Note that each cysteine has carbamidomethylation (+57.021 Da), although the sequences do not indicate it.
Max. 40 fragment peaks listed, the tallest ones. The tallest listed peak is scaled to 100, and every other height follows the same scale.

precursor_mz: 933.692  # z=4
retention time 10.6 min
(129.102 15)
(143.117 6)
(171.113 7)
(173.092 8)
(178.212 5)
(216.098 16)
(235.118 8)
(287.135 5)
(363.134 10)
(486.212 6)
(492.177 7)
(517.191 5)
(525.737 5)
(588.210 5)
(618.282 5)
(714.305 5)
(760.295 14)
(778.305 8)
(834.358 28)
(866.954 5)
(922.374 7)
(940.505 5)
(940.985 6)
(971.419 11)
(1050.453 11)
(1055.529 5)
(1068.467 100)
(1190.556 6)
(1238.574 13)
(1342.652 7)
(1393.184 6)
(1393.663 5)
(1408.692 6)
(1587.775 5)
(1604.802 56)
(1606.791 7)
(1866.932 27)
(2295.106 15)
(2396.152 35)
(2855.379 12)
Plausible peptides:
* TGGM(ox)EGGTAVATSSLTADNDFKPVGIGLPHSENNQDK: 90%
PTMs: oxidation on M4
Theoretical neutral mass: 3730.7381 Da
Share of listed intensity explained: 82%
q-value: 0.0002
Order taken from the database: T1-G3, G6-A9, A11-L15, A17-F21, P23-V24, G25-I26, G27-L28, S31-E32, N33-K37
Fragment ions:
  1068.467 y9
  1604.802 y15
  2396.152 y22
  834.358 y7
  216.098 b3
  2295.106 y21
  129.102 y1-H2O
  760.295 b9-H2O
  1238.574 y11
  2855.379 y27
  971.419 y8
  1050.453 y9-H2O
  363.134 b4
  235.118 internal PH
  778.305 b9
  173.092 internal TA
  492.177 b5
  171.113 internal AV
  486.212 y8++
  1408.692 y13
  143.117 internal AV-CO
  714.305 b9-CH4SO
  287.135 internal GGTA
  618.282 y5
  588.210 b7-H2O
  525.737 y9-H2O++
  866.954 y16++
  1587.775 y15-NH3

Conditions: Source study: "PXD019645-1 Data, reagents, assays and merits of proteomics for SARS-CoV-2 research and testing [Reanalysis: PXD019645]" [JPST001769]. Peptides were produced with trypsin as the protease. These spectra were measured on Orbitrap Fusion Lumos.